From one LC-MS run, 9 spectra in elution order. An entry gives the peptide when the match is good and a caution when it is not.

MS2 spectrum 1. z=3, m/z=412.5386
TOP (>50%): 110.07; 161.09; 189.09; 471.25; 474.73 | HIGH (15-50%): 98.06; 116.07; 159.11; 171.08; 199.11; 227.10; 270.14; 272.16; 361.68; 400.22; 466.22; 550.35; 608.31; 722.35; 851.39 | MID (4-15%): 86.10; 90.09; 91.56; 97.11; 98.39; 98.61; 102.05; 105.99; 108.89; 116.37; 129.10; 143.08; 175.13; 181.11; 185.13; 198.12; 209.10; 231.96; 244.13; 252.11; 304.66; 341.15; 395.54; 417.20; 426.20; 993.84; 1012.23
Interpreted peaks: 102.05: Imm-E, 110.07: Imm-H, 161.09: a2, 171.08: b2-H2O, 181.11: int(HA-CO), 185.13: y1, 189.09: b2, 199.11: int(PE-CO), 209.10: int(HA), 227.10: int(PE), 252.11: int(NH), 270.14: b3-H2O, 272.16: y2, 304.66: y5 2+, 341.15: int(PEN), 361.68: y6 2+, 400.22: y3, 417.20: y7-H2O 2+, 426.20: y7 2+, 466.22: y8-NH3 2+, 471.25: y4, 474.73: y8 2+, 608.31: y5, 722.35: y6, 851.39: y7
Peptide candidates:
1. TSVPENHAQSR(+10): confident

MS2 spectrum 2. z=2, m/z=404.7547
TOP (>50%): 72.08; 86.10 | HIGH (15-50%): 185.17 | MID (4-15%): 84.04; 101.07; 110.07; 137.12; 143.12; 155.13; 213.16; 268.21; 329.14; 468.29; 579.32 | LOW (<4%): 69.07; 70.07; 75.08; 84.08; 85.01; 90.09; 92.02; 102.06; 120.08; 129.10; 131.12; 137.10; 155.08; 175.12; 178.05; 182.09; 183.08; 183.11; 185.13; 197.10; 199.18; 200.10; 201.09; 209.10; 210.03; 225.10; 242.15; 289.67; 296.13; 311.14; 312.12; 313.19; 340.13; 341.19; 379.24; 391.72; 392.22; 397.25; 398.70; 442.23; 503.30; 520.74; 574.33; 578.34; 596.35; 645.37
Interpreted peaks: 72.08: Imm-V, 84.04: Imm-E-H2O, 86.10: Imm-L/I, 101.07: Imm-Q, 102.06: Imm-E, 137.12: y1-H2O, 155.13: y1, 183.08: int(AE-H2O), 185.17: a2, 200.10: int(QA), 201.09: int(AE), 213.16: b2, 242.15: int(LQ), 268.21: y2, 289.67: y5-H2O 2+, 311.14: int(QAE-H2O), 313.19: int(LQA), 329.14: int(QAE), 379.24: y3-H2O, 397.25: y3, 442.23: int(LQAE), 468.29: y4, 578.34: y5-H2O, 579.32: y5-NH3, 596.35: y5
Peptide candidates:
1. VLQAELK(+8): likely

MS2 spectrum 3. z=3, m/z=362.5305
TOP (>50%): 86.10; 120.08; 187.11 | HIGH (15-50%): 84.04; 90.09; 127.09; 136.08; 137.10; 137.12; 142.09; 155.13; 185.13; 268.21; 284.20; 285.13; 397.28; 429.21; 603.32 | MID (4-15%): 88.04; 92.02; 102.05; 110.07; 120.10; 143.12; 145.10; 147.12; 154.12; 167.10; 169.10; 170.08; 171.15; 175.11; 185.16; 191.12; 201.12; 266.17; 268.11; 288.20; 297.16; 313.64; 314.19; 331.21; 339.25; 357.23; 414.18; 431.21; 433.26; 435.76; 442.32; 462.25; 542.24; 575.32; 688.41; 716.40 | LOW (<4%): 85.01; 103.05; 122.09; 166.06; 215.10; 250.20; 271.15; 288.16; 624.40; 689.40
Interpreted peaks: 84.04: Imm-E-H2O, 86.10: Imm-L/I, 102.05: Imm-E, 110.07: Imm-H, 120.08: Imm-F, 185.13: y1, 284.20: y2, 285.13: b2, 397.28: y3, 414.18: b3, 542.24: b4
Peptide candidates:
1. FHEQFIVR(+10): confident

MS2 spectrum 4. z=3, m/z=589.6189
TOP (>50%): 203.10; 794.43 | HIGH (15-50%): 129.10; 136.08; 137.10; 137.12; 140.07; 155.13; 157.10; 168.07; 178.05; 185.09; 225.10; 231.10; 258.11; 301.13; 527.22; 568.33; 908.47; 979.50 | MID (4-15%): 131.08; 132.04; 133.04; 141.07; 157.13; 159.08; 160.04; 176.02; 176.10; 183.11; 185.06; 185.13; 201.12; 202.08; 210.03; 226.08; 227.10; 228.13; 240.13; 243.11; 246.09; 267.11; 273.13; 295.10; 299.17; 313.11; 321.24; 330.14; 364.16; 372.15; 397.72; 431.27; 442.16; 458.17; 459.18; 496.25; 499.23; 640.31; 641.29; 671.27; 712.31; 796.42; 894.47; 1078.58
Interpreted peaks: 136.08: Imm-Y, 137.12: y1-H2O, 155.13: y1, 203.10: a2, 231.10: b2, 330.14: int(SNQ), 364.16: int(PEH), 372.15: int(NQE), 397.72: y6 2+, 431.27: y3, 459.18: int(ESNQ), 527.22: int(PEHY), 568.33: y4, 640.31: int(PEHYI), 671.27: b6-H2O, 794.43: y6, 908.47: y7, 979.50: y8, 1078.58: y9
Peptide candidates:
1. TESNQEVANPEHYIK(+8): confident

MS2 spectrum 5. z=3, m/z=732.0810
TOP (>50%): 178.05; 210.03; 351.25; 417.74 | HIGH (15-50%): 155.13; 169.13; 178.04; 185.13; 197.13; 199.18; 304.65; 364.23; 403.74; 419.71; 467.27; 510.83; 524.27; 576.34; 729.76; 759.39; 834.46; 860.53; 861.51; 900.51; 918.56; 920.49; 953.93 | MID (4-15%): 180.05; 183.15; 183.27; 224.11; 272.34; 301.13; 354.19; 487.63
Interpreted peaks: 155.13: y1, 199.18: a2, 351.25: y3, 364.23: b3, 417.74: b7 2+, 467.27: b8 2+, 834.46: b7, 860.53: y8
Peptide candidates:
1. LLHYLGHVMVNGPTTPIPVK(+8): probable

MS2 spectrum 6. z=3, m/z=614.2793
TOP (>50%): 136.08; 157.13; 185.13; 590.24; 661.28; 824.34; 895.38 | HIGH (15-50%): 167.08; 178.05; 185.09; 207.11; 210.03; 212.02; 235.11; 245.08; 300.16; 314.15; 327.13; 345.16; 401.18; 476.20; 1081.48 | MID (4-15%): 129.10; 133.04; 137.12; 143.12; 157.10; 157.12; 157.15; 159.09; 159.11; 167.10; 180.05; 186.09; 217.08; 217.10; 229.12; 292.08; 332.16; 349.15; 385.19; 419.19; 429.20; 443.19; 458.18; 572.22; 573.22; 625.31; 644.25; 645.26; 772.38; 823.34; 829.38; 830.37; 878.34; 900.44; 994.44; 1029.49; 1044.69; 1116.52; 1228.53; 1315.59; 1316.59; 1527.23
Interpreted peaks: 133.04: Imm-C(cam), 136.08: Imm-Y, 157.10: int(PS-CO), 157.13: a2, 167.08: int(PS-H2O), 185.09: int(PS), 185.13: b2, 186.09: int(AN), 207.11: int(SF-CO), 217.08: int(DE-CO), 229.12: int(ID), 235.11: int(SF), 245.08: int(DE), 292.08: int(MC(cam)), 300.16: b3, 314.15: int(PSF-H2O), 332.16: int(PSF), 345.16: y2, 349.15: int(YAN), 419.19: int(PSFS), 429.20: b4, 476.20: y3, 573.22: y4-NH3, 590.24: y4, 644.25: y5-NH3, 661.28: y5, 824.34: y6, 829.38: b8-H2O, 878.34: y7-NH3, 895.38: y7, 994.44: y8, 1081.48: y9, 1228.53: y10, 1315.59: y11, 1316.59: y11 13C
Peptide candidates:
1. AIDEPSFSVAYANMC(cam)R(+10): confident

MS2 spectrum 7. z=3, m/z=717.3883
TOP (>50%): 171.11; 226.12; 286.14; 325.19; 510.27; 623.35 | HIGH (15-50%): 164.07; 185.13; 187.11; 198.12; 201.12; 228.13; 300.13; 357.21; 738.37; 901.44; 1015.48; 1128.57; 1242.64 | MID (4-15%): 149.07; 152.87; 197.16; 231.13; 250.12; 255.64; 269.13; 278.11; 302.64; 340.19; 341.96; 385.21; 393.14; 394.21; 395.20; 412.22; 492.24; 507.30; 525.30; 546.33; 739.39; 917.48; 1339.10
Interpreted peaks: 171.11: b2, 185.13: y1, 187.11: int(VS), 198.12: int(PQ-CO), 201.12: int(SL), 226.12: int(PQ), 228.13: int(QV), 250.12: int(NY-CO), 255.64: y4 2+, 278.11: int(NY), 286.14: b3, 325.19: int(VPQ), 357.21: a4, 385.21: b4, 393.14: int(NYD), 395.20: y3-H2O, 412.22: int(PQVS), 510.27: y4, 623.35: y5, 738.37: y6, 901.44: y7, 1015.48: y8, 1128.57: y9
Peptide candidates:
1. GLDVPQVSLIINYDLPNNR(+10): confident

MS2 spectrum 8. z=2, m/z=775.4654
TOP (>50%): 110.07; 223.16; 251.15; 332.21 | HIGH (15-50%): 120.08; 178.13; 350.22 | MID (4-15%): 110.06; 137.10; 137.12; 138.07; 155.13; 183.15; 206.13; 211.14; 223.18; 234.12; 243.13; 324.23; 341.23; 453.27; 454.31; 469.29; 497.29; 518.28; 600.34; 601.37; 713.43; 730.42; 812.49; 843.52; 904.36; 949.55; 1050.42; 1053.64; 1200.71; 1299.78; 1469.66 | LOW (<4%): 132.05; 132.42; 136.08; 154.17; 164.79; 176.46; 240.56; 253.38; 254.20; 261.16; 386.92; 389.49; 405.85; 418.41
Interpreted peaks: 110.07: Imm-H, 120.08: Imm-F, 137.12: y1-H2O, 155.13: y1, 183.15: int(PL-CO), 211.14: int(PL), 223.16: a2, 243.13: int(LE), 251.15: b2, 254.20: y2, 261.16: int(FL), 324.23: int(PLL), 332.21: b3-H2O, 341.23: y3, 350.22: b3, 453.27: int(PLLE), 454.31: y4, 469.29: a4, 497.29: b4, 601.37: y5, 713.43: int(PLLEFL), 730.42: y6, 843.52: y7, 949.55: b8, 1053.64: y9, 1200.71: y10, 1299.78: y11
Peptide candidates:
1. HLVFPLLEFLSVK(+8): confident

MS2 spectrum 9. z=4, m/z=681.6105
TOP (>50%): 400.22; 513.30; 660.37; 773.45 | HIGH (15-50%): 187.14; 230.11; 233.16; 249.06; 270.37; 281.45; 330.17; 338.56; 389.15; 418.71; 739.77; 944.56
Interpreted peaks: 230.11: int(TQ), 330.17: b3, 389.15: int(LC(cam)D), 400.22: y3, 513.30: y4, 660.37: y5, 773.45: y6
Peptide candidates:
1. LDTLC(cam)DLYETLTITQAVIFINTR(+10): unlikely
2. LDTLC(cam)DLYETLTITQAVIFLNTR(+10): unlikely
Leucine and isoleucine cannot be told apart here.

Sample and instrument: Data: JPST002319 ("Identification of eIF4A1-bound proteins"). The origin of the sample is Homo sapiens. The study identifies proteins bound to the translation initiation factor eIF4A1 in HEK293 cells. Lysates from unlabelled naive cells and heavy-labelled cells expressing SBP-tagged eIF4A1 were subjected to streptavidin pulldown and pooled for a single SILAC LC-MS/MS analysis. The sample: strain: HEK293; material: cells; extract: streptavidin pulldown; silac mix: light naive cells vs heavy SBP-tagged eIF4A1-expressing cells. Proteins were cut into peptides with trypsin. Mass spectrometer: Q Exactive.